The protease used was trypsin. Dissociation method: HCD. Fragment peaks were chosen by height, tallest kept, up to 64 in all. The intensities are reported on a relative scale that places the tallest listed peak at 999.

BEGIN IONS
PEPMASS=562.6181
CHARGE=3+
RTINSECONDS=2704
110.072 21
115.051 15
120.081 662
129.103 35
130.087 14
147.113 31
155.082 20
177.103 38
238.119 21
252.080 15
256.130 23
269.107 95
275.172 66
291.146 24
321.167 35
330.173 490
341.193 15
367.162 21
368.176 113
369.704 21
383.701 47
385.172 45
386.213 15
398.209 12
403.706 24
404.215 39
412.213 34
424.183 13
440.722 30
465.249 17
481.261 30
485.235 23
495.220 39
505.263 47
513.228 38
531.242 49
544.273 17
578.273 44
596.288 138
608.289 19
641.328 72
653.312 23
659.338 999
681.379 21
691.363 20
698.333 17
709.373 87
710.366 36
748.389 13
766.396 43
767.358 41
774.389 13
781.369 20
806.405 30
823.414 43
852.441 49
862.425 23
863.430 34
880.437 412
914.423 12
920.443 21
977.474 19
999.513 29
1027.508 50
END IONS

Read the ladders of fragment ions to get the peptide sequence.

From precursor m/z 562.6181 and charge 3+, the neutral mass comes to 1684.832 Da.

Reading the y ions from the C-terminus, with water plus a proton (19.018) as the start:
y1 147.113: +128.095 = K
y(n) 275.172: +128.059 = a gap, perhaps Q, or A + G
y(n) 404.215: +129.043 = E
y(n) 505.263: +101.048 = T
y(n) 659.338: +154.075 = a gap, perhaps G + P
y(n) 806.405: +147.067 = F
y(n) 863.430: +57.025 = G
y(n) 920.443: +57.013 = G
y(n) 977.474: +57.031 = G
Delta mass, final y ion to intact peptide (MH+): 708.37 = residues not identified by this step

b series (read from the N-terminus; start 1.007, a proton):
b2 269.107: +268.100 = a gap, perhaps H + M
b3 368.176: +99.069 = V
b4 481.261: +113.085 = L/I
b5 596.288: +115.027 = D
b6 709.373: +113.085 = L/I
b7 766.396: +57.023 = G
b8 823.414: +57.018 = G
b9 880.437: +57.023 = G
b10 1027.508: +147.071 = F

Reading, N- to C-terminus: (268.100 Da)VLDLGGGF(154.075 Da)TE(128.059 Da)K (unresolved stretches are given as masses). Mass does not tell L from I, so L stands for either.

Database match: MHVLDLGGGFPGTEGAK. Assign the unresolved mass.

The gap of 268.100 is MH, calculated 268.099.
The gap of 154.075 is PG, calculated 154.074.
The gap of 128.059 is GA, calculated 128.059.
Calculated mass 1684.824 Da; observed 1684.832 Da.

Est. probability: 99%
Assignments:
m/z 110.072: imm. H
m/z 115.051: int. GG
m/z 120.081: imm. F
m/z 129.103: y1-H2O
m/z 130.087: y1-NH3
m/z 147.113: y1
m/z 155.082: int. PG
m/z 238.119: int. PGT-H2O
m/z 256.130: int. PGT
m/z 269.107: b2
m/z 275.172: y3
m/z 321.167: y7-H2O²⁺
m/z 330.173: y7²⁺
m/z 368.176: b3
m/z 383.701: b7²⁺
m/z 385.172: int. PGTE
m/z 403.706: y8²⁺
m/z 404.215: y4
m/z 412.213: b8²⁺
m/z 440.722: b9²⁺
m/z 465.249: int. HVLD
m/z 481.261: b4
m/z 505.263: y5
m/z 544.273: y6-H2O
m/z 578.273: b5-H2O
m/z 596.288: b5
m/z 641.328: y7-H2O
m/z 659.338: y7
m/z 681.379: a6
m/z 691.363: b6-H2O
m/z 709.373: b6
m/z 748.389: b7-H2O
m/z 766.396: b7
m/z 806.405: y8
m/z 823.414: b8
m/z 852.441: a9
m/z 862.425: b9-H2O
m/z 863.430: y9
m/z 880.437: b9
m/z 920.443: y10
m/z 977.474: y11
m/z 999.513: a10
m/z 1027.508: b10